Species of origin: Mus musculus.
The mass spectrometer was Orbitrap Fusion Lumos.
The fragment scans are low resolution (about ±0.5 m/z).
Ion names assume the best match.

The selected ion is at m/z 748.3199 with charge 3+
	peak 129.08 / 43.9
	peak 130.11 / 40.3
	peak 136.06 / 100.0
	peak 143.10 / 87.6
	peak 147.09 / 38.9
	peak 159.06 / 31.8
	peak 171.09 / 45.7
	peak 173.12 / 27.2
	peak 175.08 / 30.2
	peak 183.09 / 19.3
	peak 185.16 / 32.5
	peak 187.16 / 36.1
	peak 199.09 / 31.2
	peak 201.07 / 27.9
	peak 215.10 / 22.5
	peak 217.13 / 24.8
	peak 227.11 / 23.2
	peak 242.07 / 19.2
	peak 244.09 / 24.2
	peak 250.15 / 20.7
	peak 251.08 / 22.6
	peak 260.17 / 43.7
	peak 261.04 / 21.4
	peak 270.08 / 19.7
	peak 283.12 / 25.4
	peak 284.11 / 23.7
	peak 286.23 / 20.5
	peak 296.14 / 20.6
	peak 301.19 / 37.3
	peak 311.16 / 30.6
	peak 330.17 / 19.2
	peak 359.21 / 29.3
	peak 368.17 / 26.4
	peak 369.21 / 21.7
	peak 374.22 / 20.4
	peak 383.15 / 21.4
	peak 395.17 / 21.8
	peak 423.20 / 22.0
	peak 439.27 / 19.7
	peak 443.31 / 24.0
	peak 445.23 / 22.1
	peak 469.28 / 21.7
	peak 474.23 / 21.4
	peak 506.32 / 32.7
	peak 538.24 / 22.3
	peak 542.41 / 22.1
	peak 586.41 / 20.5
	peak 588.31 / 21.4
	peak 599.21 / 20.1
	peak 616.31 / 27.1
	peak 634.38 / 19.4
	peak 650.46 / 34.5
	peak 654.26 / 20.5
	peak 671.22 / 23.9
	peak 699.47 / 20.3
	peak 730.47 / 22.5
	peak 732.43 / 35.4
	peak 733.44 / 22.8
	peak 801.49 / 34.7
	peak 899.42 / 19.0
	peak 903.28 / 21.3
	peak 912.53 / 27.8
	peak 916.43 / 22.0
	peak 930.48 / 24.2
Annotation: 147.09 is y_1+; 260.17 is y_2+; 359.21 is y_3+; 506.32 is y_4+; 732.43 is y_6+; 899.42 is y_7+; 171.09 is b_2+; 286.23 is b_3+; 129.08 is y_1-H2O+; 801.49 is y_7-H3PO4+; 930.48 is y_8-H3PO4+; 599.21 is b_11-H2O++; 143.10 is a_2+; 136.06 is Y immonium
Hits: {"AVDSGYDTENYES(+79.97)PEFVLK": 0.98}
PTMs: phosphorylation on S13; Theoretical neutral mass: 2241.9355 Da; Intensity explained: 32%; Bond coverage: 8 of 18; Source protein: Serine/threonine-protein kinase LMTK1 (Aatk, Q80YE4); Location: 938-956; Taxon: Mus musculus; Residues whose order the peaks leave open: A1-V2, S4-E12, P14-E15